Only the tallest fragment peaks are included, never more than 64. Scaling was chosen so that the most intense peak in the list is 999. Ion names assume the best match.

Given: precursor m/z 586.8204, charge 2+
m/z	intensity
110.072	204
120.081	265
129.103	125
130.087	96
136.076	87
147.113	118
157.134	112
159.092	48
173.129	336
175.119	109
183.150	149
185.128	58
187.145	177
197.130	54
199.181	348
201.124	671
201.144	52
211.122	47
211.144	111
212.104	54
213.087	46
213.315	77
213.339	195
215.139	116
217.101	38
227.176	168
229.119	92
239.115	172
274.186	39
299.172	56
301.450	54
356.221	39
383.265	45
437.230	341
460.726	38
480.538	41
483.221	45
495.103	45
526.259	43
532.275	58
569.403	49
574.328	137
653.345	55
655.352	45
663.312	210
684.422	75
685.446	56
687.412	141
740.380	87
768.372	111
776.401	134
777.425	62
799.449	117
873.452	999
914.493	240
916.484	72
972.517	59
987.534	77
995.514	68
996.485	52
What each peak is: {"y7": 873.45, "b2": 201.12, "y7^2": 437.23, "a2": 173.13, "y5": 663.31, "y6": 776.40, "y1": 175.12, "y8": 972.52, "y4": 532.28, "y2": 274.19}
Assignment: SLVPLMEEVR, probability 0.99
Modified residues: none
Calculated mass: 1171.6271 Da
Mass error: -0.7 ppm
Matched intensity: 38%
Backbone bonds with an ion: 7 of 9
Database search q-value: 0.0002
Protein: Agmatinase, mitochondrial (agmat, Q08C97)
Residues: 268-277
Measured neutral mass: 1171.626 Da

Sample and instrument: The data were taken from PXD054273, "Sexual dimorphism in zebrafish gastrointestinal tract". Organism: Danio rerio. The protease used was trypsin. Instrument: Q Exactive HF, HCD.